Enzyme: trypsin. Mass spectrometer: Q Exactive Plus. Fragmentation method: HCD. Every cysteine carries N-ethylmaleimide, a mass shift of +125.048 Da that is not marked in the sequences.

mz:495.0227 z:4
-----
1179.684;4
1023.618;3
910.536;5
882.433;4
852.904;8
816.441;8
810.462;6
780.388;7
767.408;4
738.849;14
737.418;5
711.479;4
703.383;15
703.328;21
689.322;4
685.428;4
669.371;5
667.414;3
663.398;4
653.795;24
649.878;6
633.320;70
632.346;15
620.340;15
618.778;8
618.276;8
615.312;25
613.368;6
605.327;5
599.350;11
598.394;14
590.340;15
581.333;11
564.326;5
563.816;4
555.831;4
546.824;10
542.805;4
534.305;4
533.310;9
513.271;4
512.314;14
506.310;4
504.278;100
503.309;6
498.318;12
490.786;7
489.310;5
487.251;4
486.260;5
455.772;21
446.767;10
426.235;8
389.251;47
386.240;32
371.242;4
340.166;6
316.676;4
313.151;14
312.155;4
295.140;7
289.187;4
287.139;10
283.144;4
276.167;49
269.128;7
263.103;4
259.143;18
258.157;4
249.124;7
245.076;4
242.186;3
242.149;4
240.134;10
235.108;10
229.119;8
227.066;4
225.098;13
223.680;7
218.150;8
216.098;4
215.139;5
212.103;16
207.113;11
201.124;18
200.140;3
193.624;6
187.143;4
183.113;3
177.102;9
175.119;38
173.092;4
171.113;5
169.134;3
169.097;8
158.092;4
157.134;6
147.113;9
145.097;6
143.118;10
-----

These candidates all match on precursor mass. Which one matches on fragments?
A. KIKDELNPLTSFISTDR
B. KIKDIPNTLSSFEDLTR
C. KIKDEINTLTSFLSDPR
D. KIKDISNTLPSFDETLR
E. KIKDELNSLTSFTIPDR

B, i.e. KIKDIPNTLSSFEDLTR.

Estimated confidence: 99%
Fragment annotation: 175.119: y1; 276.167: y2; 389.251: y3; 504.278: y4; 633.320: y5; 780.388: y6; 242.186: b2; 598.394: b5; 910.536: b8; 455.772: b8++; 1023.618: b9; 512.314: b9++; 555.831: b10++; 599.350: b11++; 158.092: y1-NH3; 258.157: y2-H2O; 259.143: y2-NH3; 371.242: y3-H2O; 487.251: y4-NH3; 615.312: y5-H2O; 446.767: b8-H2O++; 503.309: b9-H2O++; 546.824: b10-H2O++; 1179.684: b11-H2O; 590.340: b11-H2O++; 183.113: int. LS-H2O; 187.143: int. TL-CO; 201.124: int. LS; 207.113: int. SF-CO; 212.103: int. PN; 215.139: int. TL; 216.098: int. NT; 227.066: int. ED-H2O; 229.119: int. DI; 235.108: int. SF; 245.076: int. ED; 295.140: int. PNT-H2O; 313.151: int. PNT; 426.235: int. IPNT; 513.271: int. PNTLS